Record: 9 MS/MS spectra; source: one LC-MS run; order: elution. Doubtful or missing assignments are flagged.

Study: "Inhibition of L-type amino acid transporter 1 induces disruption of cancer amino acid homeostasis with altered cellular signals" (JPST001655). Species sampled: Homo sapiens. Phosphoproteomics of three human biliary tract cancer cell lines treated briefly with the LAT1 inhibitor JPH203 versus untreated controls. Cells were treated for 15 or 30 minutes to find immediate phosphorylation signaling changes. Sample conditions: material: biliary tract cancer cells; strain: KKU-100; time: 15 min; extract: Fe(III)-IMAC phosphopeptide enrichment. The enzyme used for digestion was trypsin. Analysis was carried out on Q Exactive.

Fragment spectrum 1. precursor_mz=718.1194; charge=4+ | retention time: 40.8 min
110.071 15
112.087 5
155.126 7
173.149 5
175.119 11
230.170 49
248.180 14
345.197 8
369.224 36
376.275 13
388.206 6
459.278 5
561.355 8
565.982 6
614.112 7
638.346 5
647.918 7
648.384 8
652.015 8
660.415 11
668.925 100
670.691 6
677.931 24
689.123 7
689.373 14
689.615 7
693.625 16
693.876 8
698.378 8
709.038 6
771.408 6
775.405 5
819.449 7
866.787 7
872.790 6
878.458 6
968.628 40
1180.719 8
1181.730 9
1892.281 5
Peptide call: [TMT6plex]-DRPGHVS[Phospho]QK[TMT6plex]YSQEGNSGQK[TMT6plex]
ID confidence: low, 45%
Lower-ranked matches: [TMT6plex]-DRPGHVSQK[TMT6plex]YS[Phospho]QEGNSGQK[TMT6plex] (very low, 30%); [TMT6plex]-DRPGHVSQK[TMT6plex]Y[Phospho]SQEGNSGQK[TMT6plex] (very low, 15%)
The doubt is over which residue is modified.
Observed mass: 2868.448 Da
Fragment annotation, taking the likeliest candidate: {"110.071": "imm(H)", "112.087": "imm(R-NH3)", "230.170": "cleaved tag", "345.197": "b1", "376.275": "y1", "388.206": "b5-NH3^2", "561.355": "y3", "638.346": "b4-NH3", "648.384": "y4", "693.625": "parent-H3PO4^4", "693.876": "parent-H3PO4^4 13C", "775.405": "b5-NH3", "819.449": "y6"}

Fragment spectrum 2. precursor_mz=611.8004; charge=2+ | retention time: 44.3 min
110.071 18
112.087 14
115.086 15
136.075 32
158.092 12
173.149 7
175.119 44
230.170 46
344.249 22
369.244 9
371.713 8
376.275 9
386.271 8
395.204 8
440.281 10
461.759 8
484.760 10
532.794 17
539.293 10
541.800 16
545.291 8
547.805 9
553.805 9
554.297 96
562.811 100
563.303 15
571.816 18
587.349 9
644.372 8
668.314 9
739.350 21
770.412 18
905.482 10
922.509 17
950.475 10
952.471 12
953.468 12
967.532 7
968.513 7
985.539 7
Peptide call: [TMT6plex]-RAFGS[Phospho]GYR
ID confidence: very high, 99%
Elemental formula: C48[13C]4H81N15[15N]O16P
Calculated monoisotopic mass: 1221.5859 Da
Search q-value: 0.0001
Observed mass: 1221.586 Da
Order not shown by the fragments: A2-S5, G6-Y7
Fragment annotation: {"112.087": "imm(R-NH3)", "136.075": "imm(Y)", "158.092": "y1-NH3", "175.119": "y1", "230.170": "cleaved tag", "386.271": "b1", "395.204": "y3", "440.281": "b2-NH3", "562.811": "parent-H3PO4^2", "587.349": "b3-NH3", "644.372": "b4-NH3", "668.314": "y6-H3PO4", "739.350": "y7-H3PO4"}

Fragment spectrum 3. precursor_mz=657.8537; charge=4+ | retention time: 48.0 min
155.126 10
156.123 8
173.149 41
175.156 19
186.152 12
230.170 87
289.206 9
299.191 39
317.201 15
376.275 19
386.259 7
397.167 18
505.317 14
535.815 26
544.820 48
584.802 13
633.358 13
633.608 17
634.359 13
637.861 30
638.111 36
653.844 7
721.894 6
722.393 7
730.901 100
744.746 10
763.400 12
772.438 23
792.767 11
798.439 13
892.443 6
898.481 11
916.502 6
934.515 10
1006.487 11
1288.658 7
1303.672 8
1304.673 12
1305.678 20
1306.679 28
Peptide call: [TMT6plex]-S[Phospho]PTK[TMT6plex]TDPK[TMT6plex]NEEEEK[TMT6plex]
ID confidence: high, 95%
Elemental formula: C99[13C]16H191N22[15N]4O40P
Calculated monoisotopic mass: 2627.3867 Da
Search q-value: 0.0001
Observed mass: 2627.386 Da
Order not shown by the fragments: P2-D6, P7-K8
Fragment annotation: {"230.170": "cleaved tag", "376.275": "y1", "397.167": "b1", "505.317": "y2", "535.815": "b6-H3PO4^2", "584.802": "b6^2", "633.358": "parent-H3PO4^4", "633.608": "parent-H3PO4^4 13C", "634.359": "y3", "721.894": "y8-H2O^2", "722.393": "y8-NH3^2", "730.901": "y8^2", "744.746": "y13^3", "763.400": "y4", "772.438": "int(PTK[TMT6plex]TD)", "892.443": "y5", "934.515": "b4-H2O", "1006.487": "y6"}

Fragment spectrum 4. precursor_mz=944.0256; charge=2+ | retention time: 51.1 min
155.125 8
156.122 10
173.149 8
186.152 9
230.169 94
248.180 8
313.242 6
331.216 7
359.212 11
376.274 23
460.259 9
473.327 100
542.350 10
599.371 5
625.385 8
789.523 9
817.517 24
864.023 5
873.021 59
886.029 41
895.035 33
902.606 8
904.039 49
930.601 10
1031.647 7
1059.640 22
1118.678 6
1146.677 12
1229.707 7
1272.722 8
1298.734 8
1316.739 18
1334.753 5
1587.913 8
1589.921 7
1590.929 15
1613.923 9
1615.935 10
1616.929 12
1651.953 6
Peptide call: [TMT6plex]-ETK[TMT6plex]LESTS[Phospho]PK[TMT6plex]
ID confidence: high, 95%
Elemental formula: C71[13C]12H143N15[15N]3O28P
Calculated monoisotopic mass: 1886.0370 Da
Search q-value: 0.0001
Observed mass: 1886.037 Da
Order not shown by the fragments: T7-S8
Fragment annotation: {"230.169": "cleaved tag", "331.216": "a1", "359.212": "b1", "376.274": "y1", "460.259": "b2", "473.327": "y2", "542.350": "y3-H3PO4", "789.523": "a3", "817.517": "b3", "895.035": "parent-H3PO4^2", "902.606": "a4", "930.601": "b4", "1031.647": "a5", "1059.640": "b5", "1118.678": "a6", "1146.677": "b6", "1229.707": "b7-H2O", "1316.739": "b8-H3PO4"}

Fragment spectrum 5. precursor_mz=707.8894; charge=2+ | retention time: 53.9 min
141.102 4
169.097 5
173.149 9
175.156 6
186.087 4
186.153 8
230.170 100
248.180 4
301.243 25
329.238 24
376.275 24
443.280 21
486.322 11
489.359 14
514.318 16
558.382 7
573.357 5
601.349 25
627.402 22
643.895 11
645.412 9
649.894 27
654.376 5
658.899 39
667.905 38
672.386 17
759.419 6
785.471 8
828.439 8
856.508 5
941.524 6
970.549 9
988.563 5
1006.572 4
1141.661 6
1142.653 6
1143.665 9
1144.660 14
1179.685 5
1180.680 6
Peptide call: [TMT6plex]-VNASASS[Phospho]LK[TMT6plex]
ID confidence: very high, 99%
Elemental formula: C52[13C]8H106N13[15N]2O21P
Calculated monoisotopic mass: 1413.7634 Da
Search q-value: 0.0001
Observed mass: 1413.764 Da
Order not shown by the fragments: none
Fragment annotation: {"186.087": "int(NA)", "230.170": "cleaved tag", "301.243": "a1", "329.238": "b1", "376.275": "y1", "443.280": "b2", "486.322": "a3", "489.359": "y2", "514.318": "b3", "558.382": "y3-H3PO4", "573.357": "a4", "601.349": "b4", "645.412": "y4-H3PO4", "654.376": "b5-H2O", "658.899": "parent-H3PO4^2", "672.386": "b5", "759.419": "b6", "828.439": "b7-H3PO4", "941.524": "b8-H3PO4", "988.563": "y8-H3PO4"}

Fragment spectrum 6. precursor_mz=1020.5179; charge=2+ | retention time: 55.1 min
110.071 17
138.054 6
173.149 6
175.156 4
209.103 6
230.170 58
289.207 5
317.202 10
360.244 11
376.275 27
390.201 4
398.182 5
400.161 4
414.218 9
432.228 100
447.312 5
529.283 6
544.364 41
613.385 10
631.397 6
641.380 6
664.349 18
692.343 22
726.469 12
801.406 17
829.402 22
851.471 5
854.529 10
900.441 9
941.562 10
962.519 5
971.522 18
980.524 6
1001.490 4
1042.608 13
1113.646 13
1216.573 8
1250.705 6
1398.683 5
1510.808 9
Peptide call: [TMT6plex]-SDPYHATSGALS[Phospho]PAK[TMT6plex]
ID confidence: very high, 99%
Elemental formula: C81[13C]8H141N20[15N]2O30P
Calculated monoisotopic mass: 2039.0131 Da
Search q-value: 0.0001
Observed mass: 2039.021 Da
Order not shown by the fragments: S8-A10, L11-S12
Fragment annotation: {"110.071": "imm(H)", "209.103": "int(HA)", "230.170": "cleaved tag", "289.207": "a1", "317.202": "b1", "376.275": "y1", "398.182": "int(PYH)", "414.218": "b2-H2O", "432.228": "b2", "447.312": "y2", "529.283": "b3", "544.364": "y3", "613.385": "y4-H3PO4", "664.349": "a4", "692.343": "b4", "726.469": "y5-H3PO4", "801.406": "a5", "829.402": "b5", "854.529": "y7-H3PO4", "900.441": "b6", "941.562": "y8-H3PO4", "971.522": "parent-H3PO4^2", "1001.490": "b7", "1042.608": "y9-H3PO4", "1113.646": "y10-H3PO4", "1216.573": "b10", "1250.705": "y11-H3PO4", "1398.683": "b12-H3PO4", "1510.808": "y13-H3PO4"}

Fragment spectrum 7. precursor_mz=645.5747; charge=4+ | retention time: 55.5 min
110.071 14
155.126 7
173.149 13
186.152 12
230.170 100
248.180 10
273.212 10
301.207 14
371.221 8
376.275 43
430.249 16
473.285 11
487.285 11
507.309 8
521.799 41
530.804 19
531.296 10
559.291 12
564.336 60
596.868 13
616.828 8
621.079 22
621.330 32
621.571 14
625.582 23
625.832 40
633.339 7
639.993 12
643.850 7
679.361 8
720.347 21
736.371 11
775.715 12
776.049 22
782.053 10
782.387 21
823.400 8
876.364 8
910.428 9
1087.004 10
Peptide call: [TMT6plex]-AEEGK[TMT6plex]S[Phospho]PFRESSGDGMK[TMT6plex]
ID confidence: high, 90%
Elemental formula: C98[13C]12H179N25[15N]3O38PS
Calculated monoisotopic mass: 2578.2707 Da
Observed mass: 2578.270 Da
Order not shown by the fragments: G4-K5, S6-G13, G15-M16
Fragment annotation: {"230.170": "cleaved tag", "273.212": "a1", "301.207": "b1", "376.275": "y1", "430.249": "b2", "487.285": "b5^2", "521.799": "b6-H3PO4^2", "531.296": "a3", "559.291": "b3", "564.336": "y3", "621.079": "parent-H3PO4^4", "621.330": "parent-H3PO4^4 13C", "679.361": "y4"}

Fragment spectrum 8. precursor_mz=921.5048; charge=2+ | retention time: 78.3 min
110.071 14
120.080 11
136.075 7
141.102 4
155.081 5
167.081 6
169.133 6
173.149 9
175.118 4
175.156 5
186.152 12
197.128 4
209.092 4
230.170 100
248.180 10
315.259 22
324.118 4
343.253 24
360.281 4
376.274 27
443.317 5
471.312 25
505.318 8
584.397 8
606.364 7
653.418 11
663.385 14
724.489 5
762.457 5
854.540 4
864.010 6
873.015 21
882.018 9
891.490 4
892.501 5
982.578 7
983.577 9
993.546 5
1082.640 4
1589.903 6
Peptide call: [TMT6plex]-LQLS[Phospho]VTEVGTEK[TMT6plex]
ID confidence: high, 85%
Lower-ranked matches: [TMT6plex]-LQLSVT[Phospho]EVGTEK[TMT6plex] (very low, 15%)
The doubt is over which residue is modified.
Elemental formula: C72[13C]8H139N16[15N]2O28P
Calculated monoisotopic mass: 1840.9953 Da
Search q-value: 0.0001
Observed mass: 1840.995 Da
Order not shown by the fragments: S4-T6
Fragment annotation, taking the likeliest candidate: {"230.170": "cleaved tag", "315.259": "a1", "343.253": "b1", "376.274": "y1", "443.317": "a2", "471.312": "b2", "505.318": "y2", "584.397": "b3", "606.364": "y3", "653.418": "b4-H3PO4", "663.385": "y4", "762.457": "y5", "891.490": "y6", "982.578": "b7-H3PO4"}

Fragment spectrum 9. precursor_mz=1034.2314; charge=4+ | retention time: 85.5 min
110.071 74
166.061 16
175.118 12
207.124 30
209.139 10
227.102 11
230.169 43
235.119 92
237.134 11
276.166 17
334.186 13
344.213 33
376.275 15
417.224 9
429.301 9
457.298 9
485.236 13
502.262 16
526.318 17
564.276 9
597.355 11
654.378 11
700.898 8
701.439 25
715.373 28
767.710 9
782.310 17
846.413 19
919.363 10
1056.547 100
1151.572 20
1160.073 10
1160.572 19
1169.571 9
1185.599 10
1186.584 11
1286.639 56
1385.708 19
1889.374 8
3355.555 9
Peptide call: [TMT6plex]-NIS[Phospho]AGS[Phospho]LGSLLGHHHGQGAESDPHVTEPLMGGVPETR
ID confidence: low, 50%
Lower-ranked matches: [TMT6plex]-NIS[Phospho]AGSLGSLLGHHHGQGAES[Phospho]DPHVTEPLMGGVPETR (very low, 25%); [TMT6plex]-NIS[Phospho]AGSLGS[Phospho]LLGHHHGQGAESDPHVTEPLMGGVPETR (very low, 15%)
The doubt is over which residue is modified.
Observed mass: 4132.896 Da
Fragment annotation, taking the likeliest candidate: {"110.071": "imm(H)", "175.118": "y1", "207.124": "int(PH-CO)", "209.139": "int(HV-CO)", "227.102": "int(EP)", "230.169": "cleaved tag", "235.119": "int(PH)", "237.134": "int(HV)", "276.166": "y2", "334.186": "int(PHV)", "344.213": "b1", "429.301": "a2", "457.298": "b2", "485.236": "y4-NH3", "502.262": "y4", "526.318": "b3-H3PO4", "564.276": "int(PHVTE)", "597.355": "b4-H3PO4", "654.378": "b5-H3PO4", "715.373": "y7", "846.413": "y8", "1056.547": "y10", "1185.599": "y11", "1286.639": "y12", "1385.708": "y13"}